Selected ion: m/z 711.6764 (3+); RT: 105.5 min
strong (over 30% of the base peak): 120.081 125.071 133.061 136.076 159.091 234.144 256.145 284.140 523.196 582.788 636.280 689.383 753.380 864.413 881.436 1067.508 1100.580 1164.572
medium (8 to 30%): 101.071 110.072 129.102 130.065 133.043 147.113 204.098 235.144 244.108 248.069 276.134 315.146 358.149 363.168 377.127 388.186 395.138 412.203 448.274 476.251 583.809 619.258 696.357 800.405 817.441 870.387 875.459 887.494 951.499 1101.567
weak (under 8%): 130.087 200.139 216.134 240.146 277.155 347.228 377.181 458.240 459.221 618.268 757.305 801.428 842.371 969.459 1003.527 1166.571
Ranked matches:
#1 C[+57.0215]SFQIYAVPWQGTM[+15.9949]TLSK, probability 0.99
Theoretical neutral mass: 2132.0071 Da
Taxon: Homo sapiens
Stretches of unproven order: C1-S2, Y6-A7, T13-M14
Annotation: 147.113: y(1), 234.144: y(2), 347.228: y(3), 448.274: y(4), 696.357: y(6), 753.380: y(7), 881.436: y(8), 1067.508: y(9), 1164.572: y(10), 582.788: y(10)²⁺, 248.069: b(2), 395.138: b(3), 523.196: b(4), 636.280: b(5), 870.387: b(7), 129.102: y(1)-H2O, 130.087: y(1)-NH3, 216.134: y(2)-H2O, 689.383: y(7)-CH4SO, 817.441: y(8)-CH4SO, 864.413: y(8)-NH3, 377.127: b(3)-H2O, 618.268: b(5)-H2O, 619.258: b(5)-NH3, 133.043: a(1), 256.145: internal-PW-CO, 276.134: internal-FQ, 277.155: internal-IY, 284.140: internal-PW, 315.146: internal-WQ, 363.168: internal-SFQ, 476.251: internal-SFQI, 101.071: immonium Q, 120.081: immonium F, 136.076: immonium Y, 159.091: immonium W

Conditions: Species of origin: Homo sapiens. Sample conditions: material: cerebrospinal fluid; method: label-free nanoLC-MS/MS, Q Exactive DDA Top12. Fragmentation | HCD.